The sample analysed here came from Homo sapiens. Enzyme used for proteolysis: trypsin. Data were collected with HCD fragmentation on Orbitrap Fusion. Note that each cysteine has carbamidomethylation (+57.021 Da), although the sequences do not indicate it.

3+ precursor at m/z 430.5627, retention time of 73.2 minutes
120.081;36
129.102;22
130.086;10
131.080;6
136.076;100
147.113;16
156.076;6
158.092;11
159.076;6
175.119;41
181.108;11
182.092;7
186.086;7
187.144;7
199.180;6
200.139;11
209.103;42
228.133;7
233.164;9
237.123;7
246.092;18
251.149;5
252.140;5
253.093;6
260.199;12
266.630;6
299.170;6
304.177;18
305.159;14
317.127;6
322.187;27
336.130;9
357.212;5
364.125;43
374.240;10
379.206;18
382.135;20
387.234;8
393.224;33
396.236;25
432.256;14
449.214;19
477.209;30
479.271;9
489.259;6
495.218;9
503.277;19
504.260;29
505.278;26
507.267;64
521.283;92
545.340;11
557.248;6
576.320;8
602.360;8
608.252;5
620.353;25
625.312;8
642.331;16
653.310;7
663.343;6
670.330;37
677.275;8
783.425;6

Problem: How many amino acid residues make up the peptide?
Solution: Number of residues: 11.

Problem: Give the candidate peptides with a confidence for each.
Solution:
#1 HALGQYVQAFR: 0.99

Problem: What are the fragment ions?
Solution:
ion	m/z
Y immonium	136.08
y(4)	521.28
b(5)	507.27
b(2)	209.10
y(1)	175.12
b(6)	670.33
F immonium	120.08
y(3)	393.22
y(4)-NH3	504.26
b(3)	322.19
y(5)	620.35
b(3)-H2O	304.18
b(4)	379.21
a(6)	642.33
y(2)-NH3	305.16
int(VQ-CO)	200.14
y(1)-NH3	158.09
a(2)	181.11
a(5)	479.27
b(6)-NH3	653.31
int(GQ)	186.09
int(VQ)	228.13
int(LGQ)	299.17
b(5)-H2O	489.26

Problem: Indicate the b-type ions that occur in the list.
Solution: b2, b3, b4, b5 and b6.